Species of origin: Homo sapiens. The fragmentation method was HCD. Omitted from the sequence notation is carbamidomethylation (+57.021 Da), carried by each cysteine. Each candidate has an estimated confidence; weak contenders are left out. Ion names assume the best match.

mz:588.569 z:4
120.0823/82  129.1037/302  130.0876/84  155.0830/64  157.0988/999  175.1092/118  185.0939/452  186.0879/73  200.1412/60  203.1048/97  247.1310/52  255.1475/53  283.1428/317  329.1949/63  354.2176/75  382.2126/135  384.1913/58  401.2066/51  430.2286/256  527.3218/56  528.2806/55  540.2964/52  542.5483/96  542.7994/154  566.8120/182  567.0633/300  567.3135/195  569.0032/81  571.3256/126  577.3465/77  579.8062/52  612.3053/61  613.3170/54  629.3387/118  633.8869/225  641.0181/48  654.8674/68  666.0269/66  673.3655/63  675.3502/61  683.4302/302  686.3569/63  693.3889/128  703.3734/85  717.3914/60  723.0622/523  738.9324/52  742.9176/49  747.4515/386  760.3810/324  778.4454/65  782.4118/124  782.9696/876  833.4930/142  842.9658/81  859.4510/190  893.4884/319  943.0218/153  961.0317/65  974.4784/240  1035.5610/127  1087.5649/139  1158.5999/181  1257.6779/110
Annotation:
247.1310,y2 +ID
384.1913,y3 +H
540.2964,y4 +R
760.3810,y6 +GY
859.4510,y7 +V
430.2286,y7²⁺
974.4784,y8 +D
1087.5649,y9 +I
1158.5999,y10 +A
579.8062,y10²⁺
1257.6779,y11 +V
629.3387,y11²⁺
693.3889,y12²⁺ +K
742.9176,y13²⁺ +V
778.4454,y14²⁺ +A
842.9658,y15²⁺ +E
893.4884,y16²⁺ +T
943.0218,y17²⁺ +V
1035.5610,y19²⁺ +GQ
723.0622,y20³⁺ +P
542.5483,y20⁴⁺
566.8120,y21⁴⁺ +P
185.0939,b2 +SP
157.0988,a2
155.0830,PG internal
186.0879,GQ internal
283.1428,PGQ internal
382.2126,PGQV internal
401.2066,VTEA internal
612.3053,PGQVTE internal
542.7994,y20⁴⁺ iso1
567.0633,y21⁴⁺ iso1
567.3135,y21⁴⁺ iso2
Proposed peptide: SPPGQVTEAVKVAIDVGYRHID (prob. 99%)
Elemental formula: C104H167N29O33
Calculated mass: 2350.2281 Da
Explained intensity: 61%
Species: Homo sapiens
Residues the ladder does not order: G4-Q5, G17-Y18, I21-D22